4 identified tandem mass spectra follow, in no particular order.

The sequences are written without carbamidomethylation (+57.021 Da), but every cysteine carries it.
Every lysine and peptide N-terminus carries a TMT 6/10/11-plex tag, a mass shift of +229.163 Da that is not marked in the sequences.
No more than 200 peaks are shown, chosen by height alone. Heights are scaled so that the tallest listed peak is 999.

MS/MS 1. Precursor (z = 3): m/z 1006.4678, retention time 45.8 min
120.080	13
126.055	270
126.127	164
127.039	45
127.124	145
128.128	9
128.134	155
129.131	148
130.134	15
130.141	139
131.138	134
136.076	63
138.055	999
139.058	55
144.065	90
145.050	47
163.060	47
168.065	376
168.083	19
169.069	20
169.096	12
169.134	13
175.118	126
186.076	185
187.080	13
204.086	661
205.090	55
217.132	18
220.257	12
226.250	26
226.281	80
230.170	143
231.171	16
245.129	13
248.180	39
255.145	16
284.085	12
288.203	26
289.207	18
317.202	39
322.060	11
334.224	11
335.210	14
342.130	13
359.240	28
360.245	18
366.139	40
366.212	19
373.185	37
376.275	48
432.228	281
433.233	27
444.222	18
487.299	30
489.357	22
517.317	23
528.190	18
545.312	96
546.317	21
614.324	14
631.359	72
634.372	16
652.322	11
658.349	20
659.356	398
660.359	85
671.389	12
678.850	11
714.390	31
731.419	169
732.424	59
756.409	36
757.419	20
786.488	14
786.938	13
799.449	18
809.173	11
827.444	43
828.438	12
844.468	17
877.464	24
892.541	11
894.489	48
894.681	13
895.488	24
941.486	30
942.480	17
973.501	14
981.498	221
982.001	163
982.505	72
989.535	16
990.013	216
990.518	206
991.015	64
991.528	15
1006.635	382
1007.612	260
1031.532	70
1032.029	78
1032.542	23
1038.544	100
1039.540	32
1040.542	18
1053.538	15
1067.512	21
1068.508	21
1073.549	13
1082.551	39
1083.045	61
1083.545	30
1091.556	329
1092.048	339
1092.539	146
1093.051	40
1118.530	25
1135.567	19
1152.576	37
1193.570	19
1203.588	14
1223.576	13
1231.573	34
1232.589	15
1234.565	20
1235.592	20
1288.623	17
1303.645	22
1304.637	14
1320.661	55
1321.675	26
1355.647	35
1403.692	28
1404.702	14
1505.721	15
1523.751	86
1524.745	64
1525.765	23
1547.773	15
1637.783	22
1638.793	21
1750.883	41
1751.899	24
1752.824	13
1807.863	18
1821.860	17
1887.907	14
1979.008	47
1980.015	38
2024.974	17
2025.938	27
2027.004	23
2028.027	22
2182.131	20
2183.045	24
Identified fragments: 175.12 [y1 +R], 288.20 [y2 +L], 359.24 [y3 +A], 487.30 [y4 +Q], 634.37 [y5 +F], 731.42 [y6 +P], 366.21 [y6++], 894.49 [y7 +Y], 1038.54 [y9 +GS], 1152.58 [y10 +N], 1320.66 [y12 +PA], 317.20 [b1 +S], 432.23 [b2 +D], 545.31 [b3 +L], 659.36 [b4 +N], 756.41 [b5 +P], 827.44 [b6 +A], 941.49 [b7 +N], 714.39 [y6-NH3], 877.46 [y7-NH3], 1303.65 [y12-NH3], 1068.51 [b9-NH3], 1231.57 [b10-NH3], 517.32 [a3], 631.36 [a4], 799.45 [a6], 138.06 [HexNAc fragment oxonium], 144.07 [HexNAc fragment oxonium], 168.07 [HexNAc-2H2O oxonium], 186.08 [HexNAc-H2O oxonium], 204.09 [HexNAc oxonium], 366.14 [HexHexNAc oxonium], 528.19 [Hex2HexNAc oxonium], 990.01 [Y0++], 1091.56 [Y1++], 1979.01 [Y0], 169.10 [internal PA], 217.13 [internal PF-CO], 245.13 [internal PF], 373.19 [internal PFQ], 444.22 [internal PFQA], 120.08 [immonium F], 136.08 [immonium Y], 230.17 [cleaved tag], 126.13 [tag reporter], 127.12 [tag reporter], 128.13 [tag reporter], 128.13 [tag reporter], 129.13 [tag reporter], 130.13 [tag reporter], 130.14 [tag reporter], 131.14 [tag reporter], 139.06 [HexNAc fragment oxonium isotope], 169.07 [HexNAc-2H2O oxonium isotope], 187.08 [HexNAc-H2O oxonium isotope], 205.09 [HexNAc oxonium isotope], 231.17 [cleaved tag isotope], 433.23 [b2 isotope], 546.32 [b3 isotope], 660.36 [b4 isotope], 732.42 [y6 isotope], 757.42 [b5 isotope], 895.49 [y7 isotope], 990.52 [Y0++ isotope], 991.02 [Y0++ 2nd isotope], 1039.54 [y9 isotope], 1040.54 [y9 2nd isotope], 1304.64 [y12-NH3 isotope], 1321.68 [y12 isotope], 1980.02 [Y0 isotope]
Peptide call: SDLNPANGSYPFQALR plus an N-glycan near 1038 Da; its composition is open
Reliability: fairly confident
Measured neutral mass: 3016.382 Da

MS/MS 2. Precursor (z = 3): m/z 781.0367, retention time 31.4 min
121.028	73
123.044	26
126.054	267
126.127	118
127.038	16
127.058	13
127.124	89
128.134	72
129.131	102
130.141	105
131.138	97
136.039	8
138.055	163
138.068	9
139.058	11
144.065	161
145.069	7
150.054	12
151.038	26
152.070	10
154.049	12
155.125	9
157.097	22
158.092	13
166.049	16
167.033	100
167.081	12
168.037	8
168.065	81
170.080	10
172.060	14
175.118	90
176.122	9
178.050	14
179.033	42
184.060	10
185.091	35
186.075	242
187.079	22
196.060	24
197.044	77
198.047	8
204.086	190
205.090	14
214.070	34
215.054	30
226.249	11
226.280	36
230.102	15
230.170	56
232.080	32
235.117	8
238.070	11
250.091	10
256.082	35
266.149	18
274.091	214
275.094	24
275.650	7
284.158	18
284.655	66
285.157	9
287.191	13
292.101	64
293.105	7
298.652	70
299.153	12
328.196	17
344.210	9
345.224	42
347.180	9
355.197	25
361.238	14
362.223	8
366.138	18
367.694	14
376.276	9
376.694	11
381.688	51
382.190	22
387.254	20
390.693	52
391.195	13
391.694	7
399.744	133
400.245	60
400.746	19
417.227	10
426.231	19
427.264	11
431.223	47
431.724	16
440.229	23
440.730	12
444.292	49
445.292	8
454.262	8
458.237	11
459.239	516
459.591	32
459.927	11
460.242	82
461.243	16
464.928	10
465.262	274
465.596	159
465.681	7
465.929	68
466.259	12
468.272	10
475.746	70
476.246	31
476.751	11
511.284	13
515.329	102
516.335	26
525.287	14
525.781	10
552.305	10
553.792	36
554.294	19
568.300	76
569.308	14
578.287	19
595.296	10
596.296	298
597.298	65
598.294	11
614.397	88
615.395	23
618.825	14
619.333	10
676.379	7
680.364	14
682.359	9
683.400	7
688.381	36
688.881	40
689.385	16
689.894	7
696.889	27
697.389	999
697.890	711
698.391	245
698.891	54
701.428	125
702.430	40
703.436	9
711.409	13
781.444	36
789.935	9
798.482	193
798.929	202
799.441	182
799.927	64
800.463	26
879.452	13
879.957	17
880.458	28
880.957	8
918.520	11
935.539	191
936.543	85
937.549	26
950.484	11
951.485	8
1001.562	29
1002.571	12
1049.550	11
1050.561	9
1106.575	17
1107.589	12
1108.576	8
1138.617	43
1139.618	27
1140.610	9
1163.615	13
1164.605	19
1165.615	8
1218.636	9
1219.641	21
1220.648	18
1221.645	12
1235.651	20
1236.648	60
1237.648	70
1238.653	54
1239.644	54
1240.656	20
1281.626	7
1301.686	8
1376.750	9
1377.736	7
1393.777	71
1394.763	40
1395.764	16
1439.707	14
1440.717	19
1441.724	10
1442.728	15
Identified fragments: 175.12 [y1 +R], 345.22 [y3 +GI], 444.29 [y4 +V], 515.33 [y5 +A], 614.40 [y6 +V], 701.43 [y7 +S], 798.48 [y8 +P], 399.74 [y8++], 935.54 [y9 +H], 287.19 [b1 +G], 459.24 [b3 +GD], 596.30 [b4 +H], 298.65 [b4++], 390.69 [b6++ +PS], 879.45 [b7 +V], 440.23 [b7++], 950.48 [b8 +A], 475.75 [b8++], 1106.58 [b10 +VG], 553.79 [b10++], 158.09 [y1-NH3], 328.20 [y3-NH3], 918.52 [y9-NH3], 578.29 [b4-H2O], 381.69 [b6-H2O++], 431.22 [b7-H2O++], 568.30 [a4], 138.06 [HexNAc fragment oxonium], 144.07 [HexNAc fragment oxonium], 168.07 [HexNAc-2H2O oxonium], 186.08 [HexNAc-H2O oxonium], 204.09 [HexNAc oxonium], 274.09 [NeuAc-H2O oxonium], 292.10 [NeuAc oxonium], 366.14 [HexHexNAc oxonium], 465.26 [Y0+++], 697.39 [Y0++], 798.93 [Y1++], 1393.78 [Y0], 157.10 [internal VG], 167.08 [internal PS-H2O], 185.09 [internal PS], 235.12 [internal HP], 266.15 [internal PSV-H2O], 284.16 [internal PSV], 355.20 [internal PSVA], 454.26 [internal PSVAV], 511.28 [internal PSVAVG], 230.17 [cleaved tag], 126.13 [tag reporter], 127.12 [tag reporter], 128.13 [tag reporter], 129.13 [tag reporter], 130.14 [tag reporter], 131.14 [tag reporter], 139.06 [HexNAc fragment oxonium isotope], 145.07 [HexNAc fragment oxonium isotope], 176.12 [y1 isotope], 187.08 [HexNAc-H2O oxonium isotope], 205.09 [HexNAc oxonium isotope], 275.09 [NeuAc-H2O oxonium isotope], 293.11 [NeuAc oxonium isotope], 299.15 [b4++ isotope], 382.19 [b6-H2O++ isotope], 391.20 [b6++ isotope], 391.69 [b6++ 2nd isotope], 400.25 [y8++ isotope], 400.75 [y8++ 2nd isotope], 431.72 [b7-H2O++ isotope], 440.73 [b7++ isotope], 445.29 [y4 isotope], 460.24 [b3 isotope], 461.24 [b3 2nd isotope], 465.60 [Y0+++ isotope], 465.93 [Y0+++ 2nd isotope], 466.26 [Y0+++ 3rd isotope], 476.25 [b8++ isotope], 476.75 [b8++ 2nd isotope], 516.34 [y5 isotope], 554.29 [b10++ isotope], 569.31 [a4 isotope], 597.30 [b4 isotope], 615.40 [y6 isotope], 697.89 [Y0++ isotope], 698.39 [Y0++ 2nd isotope], 698.89 [Y0++ 3rd isotope], 702.43 [y7 isotope], 703.44 [y7 2nd isotope], 936.54 [y9 isotope], 937.55 [y9 2nd isotope], 951.49 [b8 isotope]
Peptide call: GGDHPS[+947.3230]VAVGIR
Reliability: fairly confident
Elemental formula: C93[13C]4H158N21[15N]O44
Measured neutral mass: 2340.088 Da

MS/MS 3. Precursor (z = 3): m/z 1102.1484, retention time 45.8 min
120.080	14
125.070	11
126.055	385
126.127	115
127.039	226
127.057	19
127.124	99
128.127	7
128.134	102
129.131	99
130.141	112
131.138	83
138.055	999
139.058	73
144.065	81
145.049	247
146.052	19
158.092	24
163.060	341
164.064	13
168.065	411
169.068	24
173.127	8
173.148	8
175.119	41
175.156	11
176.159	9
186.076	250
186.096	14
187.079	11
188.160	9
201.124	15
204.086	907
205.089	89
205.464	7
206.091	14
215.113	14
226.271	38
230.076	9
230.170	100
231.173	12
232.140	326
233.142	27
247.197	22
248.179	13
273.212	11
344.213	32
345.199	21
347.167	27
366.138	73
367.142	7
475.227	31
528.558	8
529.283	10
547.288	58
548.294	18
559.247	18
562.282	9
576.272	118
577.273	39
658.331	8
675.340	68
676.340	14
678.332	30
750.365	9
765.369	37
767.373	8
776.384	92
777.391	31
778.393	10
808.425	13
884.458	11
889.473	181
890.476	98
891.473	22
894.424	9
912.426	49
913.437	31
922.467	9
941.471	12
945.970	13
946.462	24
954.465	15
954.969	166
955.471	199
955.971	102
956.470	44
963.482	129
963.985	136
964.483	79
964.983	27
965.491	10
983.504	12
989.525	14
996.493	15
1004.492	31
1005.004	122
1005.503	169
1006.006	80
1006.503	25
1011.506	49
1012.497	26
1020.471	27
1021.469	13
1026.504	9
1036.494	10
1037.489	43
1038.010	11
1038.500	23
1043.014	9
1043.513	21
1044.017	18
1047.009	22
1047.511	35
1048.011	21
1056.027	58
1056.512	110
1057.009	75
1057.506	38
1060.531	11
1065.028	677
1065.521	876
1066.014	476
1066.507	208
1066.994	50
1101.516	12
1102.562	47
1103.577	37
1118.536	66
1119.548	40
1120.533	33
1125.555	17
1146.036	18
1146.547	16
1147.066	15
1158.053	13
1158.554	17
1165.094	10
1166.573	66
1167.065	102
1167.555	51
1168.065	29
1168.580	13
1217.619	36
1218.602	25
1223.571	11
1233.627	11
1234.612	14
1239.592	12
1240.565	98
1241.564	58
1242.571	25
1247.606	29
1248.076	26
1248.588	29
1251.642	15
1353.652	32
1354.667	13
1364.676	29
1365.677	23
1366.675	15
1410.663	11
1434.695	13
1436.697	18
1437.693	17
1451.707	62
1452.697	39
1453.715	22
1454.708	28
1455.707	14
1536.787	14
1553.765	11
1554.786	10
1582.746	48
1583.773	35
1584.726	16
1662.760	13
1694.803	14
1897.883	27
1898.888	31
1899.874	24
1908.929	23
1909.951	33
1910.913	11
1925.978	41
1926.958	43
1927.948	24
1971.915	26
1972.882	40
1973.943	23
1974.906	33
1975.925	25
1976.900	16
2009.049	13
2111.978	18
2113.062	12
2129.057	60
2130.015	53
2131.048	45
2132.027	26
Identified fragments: 175.12 [y1 +R], 232.14 [y2 +G], 347.17 [y3 +D], 475.23 [y4 +Q], 576.27 [y5 +T], 675.34 [y6 +V], 776.38 [y7 +T], 889.47 [y8 +L], 1004.49 [y9 +D], 1118.54 [y10 +N], 1217.62 [y11 +V], 1364.68 [y12 +F], 1451.71 [y13 +S], 1582.75 [y14 +M], 344.21 [b1 +N], 808.43 [b5], 1037.49 [b7 +ND], 1694.80 [b13], 158.09 [y1-NH3], 215.11 [y2-NH3], 559.25 [y5-NH3], 1020.47 [b7-NH3], 1434.70 [b11-NH3], 138.06 [HexNAc fragment oxonium], 144.07 [HexNAc fragment oxonium], 168.07 [HexNAc-2H2O oxonium], 186.08 [HexNAc-H2O oxonium], 204.09 [HexNAc oxonium], 366.14 [HexHexNAc oxonium], 963.48 [Y0++], 1065.03 [Y1++], 1166.57 [Y2++], 1925.98 [Y0], 2129.06 [Y1], 173.13 [internal TV-CO], 201.12 [internal TV], 230.08 [internal ND], 120.08 [immonium F], 230.17 [cleaved tag], 126.13 [tag reporter], 127.12 [tag reporter], 128.13 [tag reporter], 128.13 [tag reporter], 129.13 [tag reporter], 130.14 [tag reporter], 131.14 [tag reporter], 139.06 [HexNAc fragment oxonium isotope], 169.07 [HexNAc-2H2O oxonium isotope], 187.08 [HexNAc-H2O oxonium isotope], 205.09 [HexNAc oxonium isotope], 206.09 [HexNAc oxonium 2nd isotope], 231.17 [cleaved tag isotope], 233.14 [y2 isotope], 367.14 [HexHexNAc oxonium isotope], 577.27 [y5 isotope], 676.34 [y6 isotope], 777.39 [y7 isotope], 778.39 [y7 2nd isotope], 890.48 [y8 isotope], 891.47 [y8 2nd isotope], 963.99 [Y0++ isotope], 964.48 [Y0++ 2nd isotope], 964.98 [Y0++ 3rd isotope], 1021.47 [b7-NH3 isotope], 1038.50 [b7 isotope], 1065.52 [Y1++ isotope], 1066.01 [Y1++ 2nd isotope], 1066.51 [Y1++ 3rd isotope], 1119.55 [y10 isotope], 1167.07 [Y2++ isotope], 1365.68 [y12 isotope], 1366.68 [y12 2nd isotope]
Peptide call: N[+1378.4757]MSFVNDLTVTQDGR
Reliability: fairly confident
Elemental formula: C130[13C]4H219N24[15N]O68S
Measured neutral mass: 3303.423 Da

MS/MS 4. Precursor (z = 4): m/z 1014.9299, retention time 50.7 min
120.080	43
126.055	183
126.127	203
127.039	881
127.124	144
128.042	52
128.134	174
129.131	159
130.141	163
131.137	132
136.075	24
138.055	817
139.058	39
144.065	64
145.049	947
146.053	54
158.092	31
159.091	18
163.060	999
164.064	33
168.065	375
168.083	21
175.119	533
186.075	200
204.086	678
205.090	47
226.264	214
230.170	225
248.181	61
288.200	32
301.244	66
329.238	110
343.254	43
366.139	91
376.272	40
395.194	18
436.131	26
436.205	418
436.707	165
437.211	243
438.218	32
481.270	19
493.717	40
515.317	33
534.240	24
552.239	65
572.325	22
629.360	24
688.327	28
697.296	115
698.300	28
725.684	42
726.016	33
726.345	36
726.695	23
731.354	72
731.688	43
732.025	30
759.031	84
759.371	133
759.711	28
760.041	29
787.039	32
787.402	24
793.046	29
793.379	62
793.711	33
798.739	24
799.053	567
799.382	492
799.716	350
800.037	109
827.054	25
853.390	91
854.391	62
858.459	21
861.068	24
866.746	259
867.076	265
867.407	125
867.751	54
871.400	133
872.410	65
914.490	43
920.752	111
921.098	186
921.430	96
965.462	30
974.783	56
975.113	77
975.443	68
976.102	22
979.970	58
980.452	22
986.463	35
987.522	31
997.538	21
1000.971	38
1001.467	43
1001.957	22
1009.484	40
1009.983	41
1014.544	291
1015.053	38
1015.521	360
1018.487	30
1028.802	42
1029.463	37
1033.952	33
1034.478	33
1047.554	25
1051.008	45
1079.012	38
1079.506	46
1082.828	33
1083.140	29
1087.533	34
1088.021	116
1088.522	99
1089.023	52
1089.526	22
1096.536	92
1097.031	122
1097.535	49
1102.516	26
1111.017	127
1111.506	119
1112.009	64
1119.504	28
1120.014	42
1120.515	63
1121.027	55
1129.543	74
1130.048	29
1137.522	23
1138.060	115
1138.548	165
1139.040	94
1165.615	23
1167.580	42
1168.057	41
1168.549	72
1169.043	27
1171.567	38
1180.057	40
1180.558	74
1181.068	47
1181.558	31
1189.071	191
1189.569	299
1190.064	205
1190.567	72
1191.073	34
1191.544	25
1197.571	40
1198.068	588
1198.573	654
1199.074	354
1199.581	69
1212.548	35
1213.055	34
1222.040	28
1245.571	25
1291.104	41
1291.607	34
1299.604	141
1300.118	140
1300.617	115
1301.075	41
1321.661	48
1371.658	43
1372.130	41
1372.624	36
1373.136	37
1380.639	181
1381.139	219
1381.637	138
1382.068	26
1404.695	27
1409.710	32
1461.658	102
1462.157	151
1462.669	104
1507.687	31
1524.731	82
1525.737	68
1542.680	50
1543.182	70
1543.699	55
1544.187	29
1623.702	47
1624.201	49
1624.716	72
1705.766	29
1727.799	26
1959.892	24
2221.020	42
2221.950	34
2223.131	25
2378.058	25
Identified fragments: 175.12 [y1 +R], 552.24 [y4 +DFD], 871.40 [y6 +YR], 436.21 [y6++], 493.72 [y7++ +D], 329.24 [b1 +V], 515.32 [b2 +W], 1321.66 [b9], 1009.48 [b14++], 158.09 [y1-NH3], 853.39 [y6-H2O], 1000.97 [b14-NH3++], 301.24 [a1], 138.06 [HexNAc fragment oxonium], 144.07 [HexNAc fragment oxonium], 168.07 [HexNAc-2H2O oxonium], 186.08 [HexNAc-H2O oxonium], 204.09 [HexNAc oxonium], 366.14 [HexHexNAc oxonium], 731.35 [Y0+++], 799.05 [Y1+++], 866.75 [Y2+++], 920.75 [Y3+++], 974.78 [Y4+++], 1028.80 [Y5+++], 1096.54 [Y0++], 1198.07 [Y1++], 1299.60 [Y2++], 1380.64 [Y3++], 1461.66 [Y4++], 1542.68 [Y5++], 120.08 [immonium F], 230.17 [cleaved tag], 126.13 [tag reporter], 127.12 [tag reporter], 128.13 [tag reporter], 129.13 [tag reporter], 130.14 [tag reporter], 131.14 [tag reporter], 139.06 [HexNAc fragment oxonium isotope], 205.09 [HexNAc oxonium isotope], 436.71 [y6++ isotope], 731.69 [Y0+++ isotope], 732.03 [Y0+++ 2nd isotope], 799.38 [Y1+++ isotope], 799.72 [Y1+++ 2nd isotope], 854.39 [y6-H2O isotope], 867.08 [Y2+++ isotope], 867.41 [Y2+++ 2nd isotope], 872.41 [y6 isotope], 975.11 [Y4+++ isotope], 975.44 [Y4+++ 2nd isotope], 1001.47 [b14-NH3++ isotope], 1009.98 [b14++ isotope], 1097.03 [Y0++ isotope], 1097.54 [Y0++ 2nd isotope], 1198.57 [Y1++ isotope], 1199.07 [Y1++ 2nd isotope], 1199.58 [Y1++ 3rd isotope], 1381.14 [Y3++ isotope], 1381.64 [Y3++ 2nd isotope], 1462.16 [Y4++ isotope], 1462.67 [Y4++ 2nd isotope], 1543.18 [Y5++ isotope]
Peptide call: VWN[+1864.6342]STFIEDYRDFDR
Reliability: fairly confident
Elemental formula: C167[13C]4H259N26[15N]O85
Measured neutral mass: 4055.690 Da

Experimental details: Organism: Homo sapiens. Experimental condition: strain: SaOS-2; material: osteosarcoma cells; tmt mix: MST4 overexpression and empty vector control, three replicates each. The proteins were cleaved with trypsin. Acquisition details: instrument Orbitrap Fusion, fragmentation HCD.